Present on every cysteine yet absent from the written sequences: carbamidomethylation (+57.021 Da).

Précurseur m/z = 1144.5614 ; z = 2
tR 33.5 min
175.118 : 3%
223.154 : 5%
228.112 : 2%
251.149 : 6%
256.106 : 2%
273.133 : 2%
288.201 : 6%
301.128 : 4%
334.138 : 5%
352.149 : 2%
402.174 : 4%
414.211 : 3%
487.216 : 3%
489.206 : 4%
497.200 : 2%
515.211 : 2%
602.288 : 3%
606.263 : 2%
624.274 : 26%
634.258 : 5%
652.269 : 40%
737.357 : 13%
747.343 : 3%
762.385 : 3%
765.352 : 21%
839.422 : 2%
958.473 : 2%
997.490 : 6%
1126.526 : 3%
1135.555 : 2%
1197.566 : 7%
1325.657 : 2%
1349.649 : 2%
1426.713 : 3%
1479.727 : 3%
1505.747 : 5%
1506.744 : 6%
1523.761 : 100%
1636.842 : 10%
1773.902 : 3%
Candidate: YSTYHIPTKAEASTSYAELR 99%
Chemical formula: C102H154N26O34 | Mass error: -1.7 ppm | Backbone bonds with an ion: 12 of 19 | Source protein: Titin (TTN, Q8WZ42) | Protein positions: 33087-33106 | Measured neutral mass: 2287.108 Da
Ions assigned: y1 (175.118), int. HI-CO (223.154), int. HI (251.149), int. YH-CO (273.133), y2 (288.201), int. YH (301.128), b3-H2O (334.138), b3 (352.149), int. TYH (402.174), int. YHI (414.211), a4 (487.216), int. STYH (489.206), b4-H2O (497.200), b4 (515.211), a5 (624.274), b5-H2O (634.258), b5 (652.269), a6 (737.357), b6-H2O (747.343), y14++ (762.385), b6 (765.352), y7 (839.422), y9 (997.490), y10 (1126.526), parent-H2O++ (1135.555), y11 (1197.566), y12 (1325.657), y13 (1426.713), y14-H2O (1505.747), y14-NH3 (1506.744), y14 (1523.761), y15 (1636.842), y16 (1773.902)

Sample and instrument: The origin of the sample is Homo sapiens. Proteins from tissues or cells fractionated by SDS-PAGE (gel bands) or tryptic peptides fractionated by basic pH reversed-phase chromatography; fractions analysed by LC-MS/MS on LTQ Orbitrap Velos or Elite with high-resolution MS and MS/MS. Conditions of this sample: clinical group: histologically normal; time: fetal; material: heart; extract: basic reversed-phase peptide fractionation; method: basic reversed-phase fractionation, LTQ Orbitrap Elite; fraction: 18. Protease: trypsin. For these spectra the fragmentation method was HCD.